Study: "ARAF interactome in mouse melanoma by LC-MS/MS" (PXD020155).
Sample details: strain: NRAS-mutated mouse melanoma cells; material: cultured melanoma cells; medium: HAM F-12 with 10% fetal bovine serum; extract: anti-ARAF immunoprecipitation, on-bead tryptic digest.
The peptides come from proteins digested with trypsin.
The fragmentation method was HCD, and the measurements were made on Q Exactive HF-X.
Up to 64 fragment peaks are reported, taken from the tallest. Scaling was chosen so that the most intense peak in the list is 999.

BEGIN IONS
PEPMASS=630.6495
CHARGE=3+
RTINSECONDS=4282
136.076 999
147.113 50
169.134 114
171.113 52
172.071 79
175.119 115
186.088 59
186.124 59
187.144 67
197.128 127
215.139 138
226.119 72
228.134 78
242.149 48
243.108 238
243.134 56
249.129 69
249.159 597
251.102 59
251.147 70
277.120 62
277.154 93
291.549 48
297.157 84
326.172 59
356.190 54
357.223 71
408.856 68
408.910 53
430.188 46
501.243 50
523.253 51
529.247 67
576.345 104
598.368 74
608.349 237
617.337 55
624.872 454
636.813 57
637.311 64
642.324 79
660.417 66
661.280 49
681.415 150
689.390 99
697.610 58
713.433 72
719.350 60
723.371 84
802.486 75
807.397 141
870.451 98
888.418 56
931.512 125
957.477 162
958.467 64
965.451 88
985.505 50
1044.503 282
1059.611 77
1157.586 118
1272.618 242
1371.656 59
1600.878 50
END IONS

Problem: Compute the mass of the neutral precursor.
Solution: Computed: 1888.927 Da. Method: (m/z − 1.00728) × 3.

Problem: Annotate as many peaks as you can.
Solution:
136.076,imm. Y
249.159,a2
1044.503,y9
1272.618,y11
243.108,internal GNA
608.349,y5
957.477,y8
807.397,y15++
1157.586,y10
870.451,y7
277.154,b2
723.371,y6
172.071,internal GN
637.311,y11++ isotope
186.088,internal NA
186.124,y2-H2O
636.813,y11++
356.190,internal LGNA
171.113,internal LG
147.113,y1
501.243,b5-H2O

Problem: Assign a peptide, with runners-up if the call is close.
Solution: YLGNAVDLSSFDFRTGK (prob. 99%)

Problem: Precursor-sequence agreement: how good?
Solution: The computed m/z is 630.6513; the error is therefore -2.8 ppm.

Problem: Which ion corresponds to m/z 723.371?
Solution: At m/z 723.371 the ion is y6, which denotes the last 6 residues (DFRTGK), charge 1+.